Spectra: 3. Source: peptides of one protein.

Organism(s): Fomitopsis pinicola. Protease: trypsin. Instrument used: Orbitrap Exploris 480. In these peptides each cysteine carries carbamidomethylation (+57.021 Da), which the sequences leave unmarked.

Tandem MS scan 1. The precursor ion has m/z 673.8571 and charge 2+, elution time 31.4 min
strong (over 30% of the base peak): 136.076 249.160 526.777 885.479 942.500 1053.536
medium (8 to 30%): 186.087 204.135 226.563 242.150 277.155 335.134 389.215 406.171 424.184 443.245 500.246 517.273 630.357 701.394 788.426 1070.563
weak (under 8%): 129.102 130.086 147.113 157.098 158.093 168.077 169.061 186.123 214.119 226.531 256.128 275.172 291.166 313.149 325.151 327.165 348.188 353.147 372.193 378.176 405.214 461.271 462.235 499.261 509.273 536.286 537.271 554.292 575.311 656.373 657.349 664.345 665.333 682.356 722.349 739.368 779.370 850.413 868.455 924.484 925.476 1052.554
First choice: YIQGPSAIQNAGK - very high, 99%
Marked peaks: 129.102 y(1)-H2O | 130.086 y(1)-NH3 | 136.076 immonium Y | 147.113 y(1) | 158.093 int QG-CO | 186.087 int QG | 186.123 y(2)-H2O | 204.135 y(2) | 242.150 int IQ | 249.160 a(2) | 256.128 int PSA | 275.172 y(3) | 277.155 b(2) | 313.149 int GPSA | 389.215 y(4) | 405.214 b(3) | 443.245 y(9)++ | 462.235 b(4) | 500.246 y(5)-NH3 | 517.273 y(5) | 526.777 y(11)-H2O++ | 630.357 y(6) | 701.394 y(7) | 788.426 y(8) | 868.455 y(9)-NH3 | 885.479 y(9) | 924.484 y(10)-H2O | 925.476 y(10)-NH3 | 942.500 y(10) | 1052.554 y(11)-H2O | 1053.536 y(11)-NH3 | 1070.563 y(11)

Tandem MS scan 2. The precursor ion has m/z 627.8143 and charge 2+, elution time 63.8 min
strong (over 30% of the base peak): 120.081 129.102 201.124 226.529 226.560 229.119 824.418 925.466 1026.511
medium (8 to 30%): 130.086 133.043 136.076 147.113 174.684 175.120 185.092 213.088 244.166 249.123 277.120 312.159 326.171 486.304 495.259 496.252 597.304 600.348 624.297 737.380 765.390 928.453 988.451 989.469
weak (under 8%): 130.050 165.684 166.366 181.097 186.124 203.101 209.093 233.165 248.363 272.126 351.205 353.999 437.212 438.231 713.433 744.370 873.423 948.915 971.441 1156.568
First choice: DLTTSLEGSGFK - very high, 99%
Marked peaks: 120.081 immonium F | 129.102 y(1)-H2O | 130.086 y(1)-NH3 | 147.113 y(1) | 185.092 int TT-H2O | 201.124 a(2) | 203.101 int TT | 229.119 b(2) | 312.159 b(3)-H2O | 351.205 y(3) | 438.231 y(4) | 495.259 y(5) | 624.297 y(6) | 737.380 y(7) | 824.418 y(8) | 925.466 y(9) | 1026.511 y(10)

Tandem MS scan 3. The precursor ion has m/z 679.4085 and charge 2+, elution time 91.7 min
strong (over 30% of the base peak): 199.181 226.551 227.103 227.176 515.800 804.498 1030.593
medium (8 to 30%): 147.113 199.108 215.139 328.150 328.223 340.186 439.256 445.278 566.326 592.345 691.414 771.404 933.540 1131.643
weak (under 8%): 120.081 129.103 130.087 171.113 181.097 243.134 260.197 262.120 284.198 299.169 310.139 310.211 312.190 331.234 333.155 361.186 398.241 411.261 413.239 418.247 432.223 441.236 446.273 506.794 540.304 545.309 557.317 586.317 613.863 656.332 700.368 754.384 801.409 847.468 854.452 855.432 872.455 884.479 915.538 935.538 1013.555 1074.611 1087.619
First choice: LITPEIVFNAIK - very high, 99%
Marked peaks: 120.081 immonium F | 129.103 y(1)-H2O | 130.087 y(1)-NH3 | 147.113 y(1) | 171.113 int TP-CO | 181.097 int TP-H2O | 199.108 int TP | 199.181 a(2) | 215.139 int IT | 227.103 int PE | 227.176 b(2) | 243.134 int EI | 260.197 y(2) | 262.120 int FN | 299.169 int NAI | 310.139 int TPE-H2O | 310.211 b(3)-H2O | 312.190 int ITP | 328.150 int TPE | 328.223 b(3) | 331.234 y(3) | 333.155 int FNA | 340.186 int PEI | 361.186 int VFN | 432.223 int VFNA | 439.256 int PEIV | 441.236 int ITPE | 445.278 y(4) | 506.794 y(9)-H2O++ | 515.800 y(9)++ | 557.317 y(10)-H2O++ | 566.326 y(10)++ | 592.345 y(5) | 613.863 y(11)-H2O++ | 691.414 y(6) | 700.368 int PEIVFN | 804.498 y(7) | 915.538 y(8)-H2O | 933.540 y(8) | 1030.593 y(9) | 1131.643 y(10)

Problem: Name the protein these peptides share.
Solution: Alcohol dehydrogenase iron-type/glycerol dehydrogenase GldA domain-containing protein (FOMPIDRAFT_1024639, S8FJF4, Fomitopsis schrenkii).

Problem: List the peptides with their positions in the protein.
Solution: YIQGPSAIQNAGK (18-30), DLTTSLEGSGFK (54-65), LITPEIVFNAIK (349-360).

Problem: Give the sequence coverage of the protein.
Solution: The covered part amounts to 37 of 377 residues (10%).